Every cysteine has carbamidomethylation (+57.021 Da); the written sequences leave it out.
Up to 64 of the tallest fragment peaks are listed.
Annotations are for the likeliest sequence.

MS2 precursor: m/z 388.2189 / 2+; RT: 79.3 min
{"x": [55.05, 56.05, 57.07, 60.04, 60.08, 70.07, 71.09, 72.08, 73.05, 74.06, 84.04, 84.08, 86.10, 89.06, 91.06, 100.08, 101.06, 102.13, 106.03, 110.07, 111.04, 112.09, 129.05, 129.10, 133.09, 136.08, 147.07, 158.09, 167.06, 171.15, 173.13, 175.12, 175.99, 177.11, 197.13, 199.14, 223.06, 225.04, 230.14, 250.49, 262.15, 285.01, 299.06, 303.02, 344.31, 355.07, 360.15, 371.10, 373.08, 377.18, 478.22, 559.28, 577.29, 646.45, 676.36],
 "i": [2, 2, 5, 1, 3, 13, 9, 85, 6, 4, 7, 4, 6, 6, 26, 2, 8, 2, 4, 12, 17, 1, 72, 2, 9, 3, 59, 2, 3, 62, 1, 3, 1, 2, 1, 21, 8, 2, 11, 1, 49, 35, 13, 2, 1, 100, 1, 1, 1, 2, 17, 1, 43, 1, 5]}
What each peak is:
60.04: Imm-S
72.08: Imm-V
74.06: Imm-T
112.09: Imm-R-NH3
158.09: y1-NH3+
171.15: a2+
175.12: y1+
199.14: b2+
262.15: y2+
360.15: y3-NH3+
377.18: y3+
478.22: y4+
559.28: y5-H2O+
577.29: y5+
676.36: y6+
Peptide candidates:
1. VVVTDSR [0.99]
Mods: none
Chemical formula: C32H58N10O12
Share of listed intensity explained: 39%
Cleavages seen: 6 of 6
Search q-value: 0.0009
Protein: Small ribosomal subunit protein bS16 (rpsP, P56023)
Observed mass: 774.423 Da

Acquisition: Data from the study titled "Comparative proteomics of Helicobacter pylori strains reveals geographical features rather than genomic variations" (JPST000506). Recorded for this sample: organism: Helicobacter pylori. The peptides result from digestion with trypsin.